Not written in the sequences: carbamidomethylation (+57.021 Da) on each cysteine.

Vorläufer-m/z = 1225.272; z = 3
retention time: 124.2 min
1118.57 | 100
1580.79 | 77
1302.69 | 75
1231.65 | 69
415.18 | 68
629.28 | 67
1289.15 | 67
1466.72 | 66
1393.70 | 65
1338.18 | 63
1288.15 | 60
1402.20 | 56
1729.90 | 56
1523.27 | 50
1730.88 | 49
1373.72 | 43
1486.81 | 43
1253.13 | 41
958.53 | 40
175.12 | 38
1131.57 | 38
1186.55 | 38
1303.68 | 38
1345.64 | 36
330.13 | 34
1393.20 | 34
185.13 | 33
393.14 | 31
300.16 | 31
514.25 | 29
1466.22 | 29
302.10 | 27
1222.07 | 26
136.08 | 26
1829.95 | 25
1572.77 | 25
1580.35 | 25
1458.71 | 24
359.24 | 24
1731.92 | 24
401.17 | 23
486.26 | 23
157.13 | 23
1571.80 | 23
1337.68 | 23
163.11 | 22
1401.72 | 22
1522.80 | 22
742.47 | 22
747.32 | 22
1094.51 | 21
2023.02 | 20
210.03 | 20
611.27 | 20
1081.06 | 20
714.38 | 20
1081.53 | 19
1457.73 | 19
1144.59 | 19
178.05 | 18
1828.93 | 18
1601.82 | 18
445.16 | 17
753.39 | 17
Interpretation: unidentified

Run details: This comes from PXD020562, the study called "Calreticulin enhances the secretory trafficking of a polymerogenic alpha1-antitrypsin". The material is from Homo sapiens. Experimental condition: strain: Huh7.5; material: hepatoma cells; treatment: transfected with eYFP-ATZ; extract: GFP-Trap pull-down of eYFP-ATZ. The digest was prepared with trypsin. Fragmentation was done with HCD.